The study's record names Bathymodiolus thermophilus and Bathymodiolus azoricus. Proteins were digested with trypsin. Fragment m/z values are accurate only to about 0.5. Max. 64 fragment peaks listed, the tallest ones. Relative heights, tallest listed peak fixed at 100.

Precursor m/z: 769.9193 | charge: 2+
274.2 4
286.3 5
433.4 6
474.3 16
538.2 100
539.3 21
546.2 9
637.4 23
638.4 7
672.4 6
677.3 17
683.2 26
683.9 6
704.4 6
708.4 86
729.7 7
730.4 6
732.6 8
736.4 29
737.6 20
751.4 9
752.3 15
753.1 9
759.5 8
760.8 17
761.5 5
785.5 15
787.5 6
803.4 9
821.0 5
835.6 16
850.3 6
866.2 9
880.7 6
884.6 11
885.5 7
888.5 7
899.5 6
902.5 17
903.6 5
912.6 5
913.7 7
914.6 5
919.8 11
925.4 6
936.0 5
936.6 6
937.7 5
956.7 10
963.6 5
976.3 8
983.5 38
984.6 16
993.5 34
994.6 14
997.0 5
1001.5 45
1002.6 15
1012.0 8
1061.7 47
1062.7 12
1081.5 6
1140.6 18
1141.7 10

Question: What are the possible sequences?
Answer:
#1 IGDLFGTVVVPFM[Oxidation]K (confidence 99%)

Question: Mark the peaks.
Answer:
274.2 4 n/a
286.3 5 b3
433.4 6 n/a
474.3 16 n/a
538.2 100 y4
539.3 21 y4 13C
546.2 9 b5
637.4 23 y5
638.4 7 y5 13C
672.4 6 n/a
677.3 17 n/a
683.2 26 n/a
683.9 6 n/a
704.4 6 b7
708.4 86 n/a
729.7 7 n/a
730.4 6 n/a
732.6 8 n/a
736.4 29 y6
737.6 20 n/a
751.4 9 n/a
752.3 15 n/a
753.1 9 n/a
759.5 8 n/a
760.8 17 prec-18^2
761.5 5 n/a
785.5 15 b8-18
787.5 6 n/a
803.4 9 b8
821.0 5 n/a
835.6 16 y7
850.3 6 n/a
866.2 9 n/a
880.7 6 n/a
884.6 11 b9-18
885.5 7 b9-18 13C
888.5 7 n/a
899.5 6 n/a
902.5 17 b9
903.6 5 b9 13C
912.6 5 n/a
913.7 7 n/a
914.6 5 n/a
919.8 11 n/a
925.4 6 n/a
936.0 5 n/a
936.6 6 y8
937.7 5 n/a
956.7 10 n/a
963.6 5 n/a
976.3 8 n/a
983.5 38 b10-18
984.6 16 b10-18 13C
993.5 34 y9
994.6 14 y9 13C
997.0 5 n/a
1001.5 45 b10
1002.6 15 b10 13C
1012.0 8 n/a
1061.7 47 n/a
1062.7 12 n/a
1081.5 6 n/a
1140.6 18 y10
1141.7 10 y10 13C